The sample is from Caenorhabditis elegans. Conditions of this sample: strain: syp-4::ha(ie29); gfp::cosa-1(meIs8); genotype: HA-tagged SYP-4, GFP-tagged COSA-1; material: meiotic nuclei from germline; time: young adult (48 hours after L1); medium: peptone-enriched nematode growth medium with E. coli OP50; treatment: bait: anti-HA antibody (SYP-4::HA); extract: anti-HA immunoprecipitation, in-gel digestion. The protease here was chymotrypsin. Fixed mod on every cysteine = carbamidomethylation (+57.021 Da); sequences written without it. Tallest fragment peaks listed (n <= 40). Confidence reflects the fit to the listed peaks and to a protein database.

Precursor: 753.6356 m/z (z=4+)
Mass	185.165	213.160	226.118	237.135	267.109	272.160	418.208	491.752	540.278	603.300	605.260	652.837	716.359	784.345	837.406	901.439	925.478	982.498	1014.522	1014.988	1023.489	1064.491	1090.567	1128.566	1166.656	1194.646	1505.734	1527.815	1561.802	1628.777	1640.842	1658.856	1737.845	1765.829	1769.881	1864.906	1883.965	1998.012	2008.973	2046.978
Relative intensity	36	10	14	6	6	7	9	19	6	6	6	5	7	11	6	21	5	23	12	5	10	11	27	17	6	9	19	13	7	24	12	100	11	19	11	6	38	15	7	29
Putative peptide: KQGSSLDNAINPQPGTVVDTTVTRPERM
Conf.: probable, 90%
Competing matches: n/a
Modified residues: none
Calculated monoisotopic mass: 3010.5142 Da
Explained intensity: 48%
Backbone bonds with an ion: 9 of 27
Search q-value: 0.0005
Organism: Caenorhabditis elegans
Observed mass: 3010.513 Da
Peptide ends: one end was not made by the enzyme
Order not fixed by the main ion series: K1-D7, N8-A9, P12-Q13, G15-V17, T20-M28
Matched peaks:
m/z 226.118: int(PQ)
m/z 603.300: y10++
m/z 652.837: y11++
m/z 716.359: b7
m/z 901.439: b9
m/z 1014.522: b10
m/z 1090.567: y9
m/z 1128.566: b11
m/z 1561.802: y14
m/z 1640.842: y15-H2O
m/z 1658.856: y15
m/z 1769.881: y16-NH3
m/z 1883.965: y17
m/z 1998.012: y18